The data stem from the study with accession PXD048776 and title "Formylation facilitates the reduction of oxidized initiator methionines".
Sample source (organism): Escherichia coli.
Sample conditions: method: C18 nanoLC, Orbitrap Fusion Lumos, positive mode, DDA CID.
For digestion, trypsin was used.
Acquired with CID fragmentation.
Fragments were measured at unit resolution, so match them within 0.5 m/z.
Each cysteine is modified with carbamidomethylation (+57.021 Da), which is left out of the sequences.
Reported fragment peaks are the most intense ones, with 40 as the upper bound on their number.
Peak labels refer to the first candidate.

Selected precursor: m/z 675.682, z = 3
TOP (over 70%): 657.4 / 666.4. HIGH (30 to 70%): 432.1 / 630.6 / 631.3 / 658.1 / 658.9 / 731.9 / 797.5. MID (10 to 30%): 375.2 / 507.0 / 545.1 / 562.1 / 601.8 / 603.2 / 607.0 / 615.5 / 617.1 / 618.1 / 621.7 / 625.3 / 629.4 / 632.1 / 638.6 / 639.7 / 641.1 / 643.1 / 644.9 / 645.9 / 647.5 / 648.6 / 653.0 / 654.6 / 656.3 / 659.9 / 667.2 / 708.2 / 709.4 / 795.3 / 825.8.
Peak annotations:
m/z 375.2: y3
m/z 432.1: y4
m/z 545.1: y5
m/z 708.2: y6
m/z 795.3: y7
m/z 562.1: y10(2+)
m/z 797.5: b15(2+)
m/z 825.8: b16(2+)
m/z 731.9: b14-H2O(2+)
Best candidate: SM[+31.9898]LNPGSALLTLSYLGAER
Confidence in the match: 35%